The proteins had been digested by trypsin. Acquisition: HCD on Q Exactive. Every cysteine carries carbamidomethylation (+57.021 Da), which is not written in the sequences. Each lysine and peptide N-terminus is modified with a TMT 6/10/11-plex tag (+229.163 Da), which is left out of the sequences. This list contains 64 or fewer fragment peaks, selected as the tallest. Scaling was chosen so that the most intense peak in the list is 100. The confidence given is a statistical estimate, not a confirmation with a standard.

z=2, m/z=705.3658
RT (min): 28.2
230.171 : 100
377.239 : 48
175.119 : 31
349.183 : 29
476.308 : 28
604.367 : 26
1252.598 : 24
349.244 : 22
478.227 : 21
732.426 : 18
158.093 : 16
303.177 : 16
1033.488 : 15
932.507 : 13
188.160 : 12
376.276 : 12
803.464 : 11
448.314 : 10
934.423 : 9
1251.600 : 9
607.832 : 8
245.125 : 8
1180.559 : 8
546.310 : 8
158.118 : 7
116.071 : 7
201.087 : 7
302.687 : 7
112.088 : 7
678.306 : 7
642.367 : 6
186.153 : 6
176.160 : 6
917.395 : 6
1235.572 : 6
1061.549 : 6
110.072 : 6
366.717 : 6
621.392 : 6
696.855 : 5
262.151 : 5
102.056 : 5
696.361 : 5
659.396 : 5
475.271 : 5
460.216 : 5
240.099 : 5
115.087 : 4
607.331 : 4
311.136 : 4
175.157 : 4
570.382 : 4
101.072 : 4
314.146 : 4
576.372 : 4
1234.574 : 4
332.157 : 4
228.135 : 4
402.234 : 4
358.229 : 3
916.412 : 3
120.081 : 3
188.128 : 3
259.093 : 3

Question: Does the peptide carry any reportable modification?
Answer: The answer is no.

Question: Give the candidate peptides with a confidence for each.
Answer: FVQQAEESSR (prob. 99%)

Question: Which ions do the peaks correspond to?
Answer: {"Imm-Q": 101.072, "Imm-E": 102.056, "Imm-R-NH3": 112.088, "Imm-F": 120.081, "y1-NH3": 158.093, "y1": 175.119, "int. AE": 201.087, "int. VQ": 228.135, "cleaved tag": 230.171, "y2-NH3": 245.125, "int. EE": 259.093, "y2": 262.151, "y3-NH3": 332.157, "y3": 349.183, "a1": 349.244, "b1": 377.239, "a2": 448.314, "y4-H2O": 460.216, "b2": 476.308, "y4": 478.227, "a3": 576.372, "b3": 604.367, "y6": 678.306, "precursor-H2O++": 696.361, "precursor-NH3++": 696.855, "b4": 732.426, "b5": 803.464, "y8-H2O": 916.412, "y8-NH3": 917.395, "b6": 932.507, "y8": 934.423, "y9": 1033.488, "b7": 1061.549}

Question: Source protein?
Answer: Peroxisomal membrane protein PEX13 (Pex13, Q9D0K1), residues 120 to 129.

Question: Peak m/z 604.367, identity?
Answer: m/z 604.367 is assigned as b3, that is, the first 3 residues (FVQ), charge 1+.

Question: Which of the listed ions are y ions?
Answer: y1, y2, y3, y4, y6, y8 and y9.